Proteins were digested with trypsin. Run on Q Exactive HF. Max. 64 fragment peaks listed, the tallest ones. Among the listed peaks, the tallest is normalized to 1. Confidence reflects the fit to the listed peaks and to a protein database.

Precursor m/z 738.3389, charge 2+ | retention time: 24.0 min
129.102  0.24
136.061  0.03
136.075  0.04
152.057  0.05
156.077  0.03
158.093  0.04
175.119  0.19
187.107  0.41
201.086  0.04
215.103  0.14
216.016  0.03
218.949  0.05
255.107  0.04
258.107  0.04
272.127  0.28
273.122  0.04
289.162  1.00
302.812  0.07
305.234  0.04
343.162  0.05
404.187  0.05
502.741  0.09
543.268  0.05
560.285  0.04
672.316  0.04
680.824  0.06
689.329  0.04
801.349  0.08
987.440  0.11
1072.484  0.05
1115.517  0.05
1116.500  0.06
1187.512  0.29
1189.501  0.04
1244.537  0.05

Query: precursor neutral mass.
1474.663 Da, from (m/z − 1.00728) × 2.

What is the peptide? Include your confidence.
DVGAESVEERDNR 99%

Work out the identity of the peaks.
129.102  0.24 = ?
136.061  0.03 = ?
136.075  0.04 = ?
152.057  0.05 = ?
156.077  0.03 = ?
158.093  0.04 = y1-NH3
175.119  0.19 = y1
187.107  0.41 = a2
201.086  0.04 = int AE
215.103  0.14 = b2
216.016  0.03 = ?
218.949  0.05 = ?
255.107  0.04 = ?
258.107  0.04 = int GAE
272.127  0.28 = b3
273.122  0.04 = ?
289.162  1.00 = y2
302.812  0.07 = ?
305.234  0.04 = ?
343.162  0.05 = b4
404.187  0.05 = y3
502.741  0.09 = y8++
543.268  0.05 = y4-NH3
560.285  0.04 = y4
672.316  0.04 = ?
680.824  0.06 = y12++
689.329  0.04 = y5
801.349  0.08 = y6-NH3
987.440  0.11 = y8-NH3
1072.484  0.05 = b10
1115.517  0.05 = y9-H2O
1116.500  0.06 = y9-NH3
1187.512  0.29 = b11
1189.501  0.04 = ?
1244.537  0.05 = y11-NH3

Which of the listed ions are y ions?
y1, y2, y3, y4, y5, y8 and y12.